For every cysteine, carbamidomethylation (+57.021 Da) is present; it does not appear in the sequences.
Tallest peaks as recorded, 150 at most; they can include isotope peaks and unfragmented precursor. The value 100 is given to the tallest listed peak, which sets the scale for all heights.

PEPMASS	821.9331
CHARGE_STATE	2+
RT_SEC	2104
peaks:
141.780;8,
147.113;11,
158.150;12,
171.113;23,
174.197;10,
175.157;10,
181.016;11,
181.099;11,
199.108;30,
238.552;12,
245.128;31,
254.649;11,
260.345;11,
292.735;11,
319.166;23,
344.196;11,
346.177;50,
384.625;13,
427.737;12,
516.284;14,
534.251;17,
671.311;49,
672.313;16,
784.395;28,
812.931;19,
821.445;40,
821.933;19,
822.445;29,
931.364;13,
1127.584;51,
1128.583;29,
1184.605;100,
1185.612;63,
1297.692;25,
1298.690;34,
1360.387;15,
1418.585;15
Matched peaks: {"147.113": "y(1) +K", "534.251": "y(5)", "671.311": "y(6) +H", "784.395": "y(7) +I", "1127.584": "y(10) +PFV", "1184.605": "y(11) +G", "1297.692": "y(12) +L", "199.108": "b(2) +TP", "346.177": "b(3) +F", "516.284": "b(5) +LG", "181.099": "b(2)-H2O", "171.113": "a(2)", "812.931": "precursor-H2O 2+", "821.933": "precursor 2+", "245.128": "internal-PF", "344.196": "internal-PFV", "672.313": "y(6) M+1", "1128.583": "y(10) M+1", "1185.612": "y(11) M+1", "1298.690": "y(12) M+1"}
Likeliest peptide: TPFLGPFVIHNSGEK
Posterior probability: 99%
Mods: none
Calculated monoisotopic mass: 1641.8515 Da
Error: +0.1 ppm
Matched intensity: 71%
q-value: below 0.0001
Source protein: Candidate carbohydrate-binding protein Carbohydrate-binding module family 9 (CBM9) (Fjoh_2869, A5FFX3)
Species: Flavobacterium johnsoniae
Observed mass: 1641.852 Da

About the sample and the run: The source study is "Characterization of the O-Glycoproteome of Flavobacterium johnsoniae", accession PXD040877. Organism: Flavobacterium johnsoniae UW101. The sample: strain: UW101; extract: SDS-PAGE gel bands, trypsin digest. Peptides were produced with trypsin as the protease. MS instrument: Orbitrap Fusion Lumos.